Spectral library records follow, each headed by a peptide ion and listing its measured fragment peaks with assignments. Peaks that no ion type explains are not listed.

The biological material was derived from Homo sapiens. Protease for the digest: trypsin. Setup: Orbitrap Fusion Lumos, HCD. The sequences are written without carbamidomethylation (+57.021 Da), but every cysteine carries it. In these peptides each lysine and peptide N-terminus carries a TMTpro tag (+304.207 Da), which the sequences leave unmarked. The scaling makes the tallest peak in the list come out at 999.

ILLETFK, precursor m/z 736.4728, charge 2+
mass = 120.081, relInt = 234, id = imm F
mass = 305.214, relInt = 411, id = intact tag
mass = 390.304, relInt = 411, id = a1
mass = 418.299, relInt = 999, id = b1
mass = 451.321, relInt = 794, id = y1
mass = 531.383, relInt = 648, id = b2
mass = 598.389, relInt = 317, id = y2
mass = 644.467, relInt = 464, id = b3
mass = 699.436, relInt = 527, id = y3
mass = 727.468, relInt = 75, id = precursor-H2O++
mass = 773.510, relInt = 513, id = b4
mass = 810.468, relInt = 103, id = y4-H2O
mass = 828.479, relInt = 419, id = y4
mass = 856.547, relInt = 74, id = b5-H2O
mass = 874.557, relInt = 280, id = b5
mass = 941.562, relInt = 424, id = y5
mass = 1003.615, relInt = 138, id = b6-H2O
mass = 1021.625, relInt = 129, id = b6
mass = 1054.646, relInt = 702, id = y6
Estimated probability: 99%

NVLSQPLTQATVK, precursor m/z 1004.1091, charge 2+
mass = 305.214, relInt = 90, id = intact tag
mass = 419.257, relInt = 369, id = b1
mass = 440.250, relInt = 42, id = internal-QPLT
mass = 451.320, relInt = 665, id = y1
mass = 490.331, relInt = 171, id = a2
mass = 511.287, relInt = 49, id = internal-PLTQA
mass = 518.326, relInt = 476, id = b2
mass = 550.388, relInt = 254, id = y2
mass = 603.416, relInt = 62, id = a3
mass = 631.410, relInt = 603, id = b3
mass = 651.436, relInt = 298, id = y3
mass = 700.431, relInt = 83, id = b4-H2O
mass = 718.442, relInt = 411, id = b4
mass = 722.474, relInt = 248, id = y4
mass = 818.506, relInt = 165, id = a5
mass = 828.490, relInt = 343, id = b5-H2O
mass = 833.506, relInt = 63, id = y5-NH3
mass = 846.500, relInt = 833, id = b5
mass = 850.532, relInt = 173, id = y5
mass = 943.553, relInt = 47, id = b6
mass = 951.579, relInt = 302, id = y6
mass = 995.103, relInt = 155, id = precursor-H2O++
mass = 1028.642, relInt = 33, id = a7
mass = 1056.637, relInt = 231, id = b7
mass = 1064.664, relInt = 49, id = y7
mass = 1139.673, relInt = 37, id = b8-H2O
mass = 1143.704, relInt = 91, id = y8-H2O
mass = 1157.685, relInt = 129, id = b8
mass = 1161.716, relInt = 999, id = y8
mass = 1267.735, relInt = 44, id = b9-H2O
mass = 1272.749, relInt = 83, id = y9-NH3
mass = 1285.743, relInt = 130, id = b9
mass = 1289.774, relInt = 94, id = y9
mass = 1356.781, relInt = 128, id = b10
mass = 1376.807, relInt = 252, id = y10
mass = 1457.827, relInt = 112, id = b11
mass = 1489.891, relInt = 128, id = y11
mass = 1538.888, relInt = 82, id = b12-H2O
mass = 1556.895, relInt = 66, id = b12
mass = 1588.958, relInt = 59, id = y12
Estimated probability: 99%

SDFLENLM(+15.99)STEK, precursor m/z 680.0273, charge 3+
mass = 120.081, relInt = 67, id = imm F
mass = 200.139, relInt = 69, id = internal-NL-CO
mass = 226.082, relInt = 153, id = internal-EN-H2O
mass = 228.134, relInt = 44, id = internal-NL
mass = 235.074, relInt = 79, id = internal-M(+15.99)S
mass = 243.133, relInt = 47, id = internal-LE
mass = 244.092, relInt = 106, id = internal-EN
mass = 281.681, relInt = 43, id = y2-H2O++
mass = 305.214, relInt = 83, id = intact tag
mass = 357.176, relInt = 45, id = internal-LEN
mass = 375.169, relInt = 54, id = internal-NLM(+15.99)
mass = 392.247, relInt = 52, id = b1
mass = 451.320, relInt = 660, id = y1
mass = 507.273, relInt = 305, id = b2
mass = 562.353, relInt = 97, id = y2-H2O
mass = 580.363, relInt = 476, id = y2
mass = 626.347, relInt = 65, id = a3
mass = 654.342, relInt = 999, id = b3
mass = 663.400, relInt = 63, id = y3-H2O
mass = 739.432, relInt = 94, id = a4
mass = 750.431, relInt = 135, id = y4-H2O
mass = 767.427, relInt = 878, id = b4
mass = 768.441, relInt = 842, id = y4
mass = 851.480, relInt = 252, id = y5-CH4SO
mass = 868.474, relInt = 55, id = a5
mass = 896.469, relInt = 863, id = b5
mass = 915.477, relInt = 183, id = y5
mass = 982.518, relInt = 70, id = a6
mass = 992.500, relInt = 54, id = b6-H2O
mass = 1010.512, relInt = 842, id = b6
mass = 1123.596, relInt = 183, id = b7
Estimated probability: 99%

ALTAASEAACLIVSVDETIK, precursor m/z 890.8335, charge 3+
mass = 288.119, relInt = 137, id = internal-ASE
mass = 305.214, relInt = 175, id = intact tag
mass = 451.320, relInt = 999, id = y1
mass = 564.404, relInt = 361, id = y2
mass = 590.381, relInt = 235, id = b3
mass = 661.422, relInt = 159, id = b4
mass = 665.452, relInt = 300, id = y3
mass = 732.457, relInt = 351, id = b5
mass = 794.487, relInt = 200, id = y4
mass = 909.522, relInt = 631, id = y5
mass = 948.529, relInt = 334, id = b7
mass = 1008.586, relInt = 134, id = y6
mass = 1019.566, relInt = 299, id = b8
mass = 1090.605, relInt = 424, id = b9
mass = 1095.625, relInt = 394, id = y7
mass = 1096.625, relInt = 415, id = y7 isotope
mass = 1194.689, relInt = 378, id = y8
mass = 1250.631, relInt = 274, id = b10
mass = 1363.722, relInt = 256, id = b11
Estimated probability: 99%

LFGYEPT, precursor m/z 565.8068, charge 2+
mass = 120.066, relInt = 34, id = y1
mass = 120.081, relInt = 13, id = imm F
mass = 136.076, relInt = 183, id = imm Y
mass = 199.108, relInt = 148, id = y2-H2O
mass = 217.118, relInt = 999, id = y2
mass = 293.113, relInt = 14, id = internal-YE
mass = 305.215, relInt = 63, id = intact tag
mass = 328.150, relInt = 11, id = y3-H2O
mass = 390.304, relInt = 98, id = a1
mass = 418.299, relInt = 278, id = b1
mass = 537.372, relInt = 20, id = a2
mass = 622.389, relInt = 386, id = b3
mass = 757.456, relInt = 231, id = a4
mass = 785.452, relInt = 333, id = b4
mass = 886.499, relInt = 136, id = a5
mass = 914.494, relInt = 349, id = b5
Estimated probability: 95%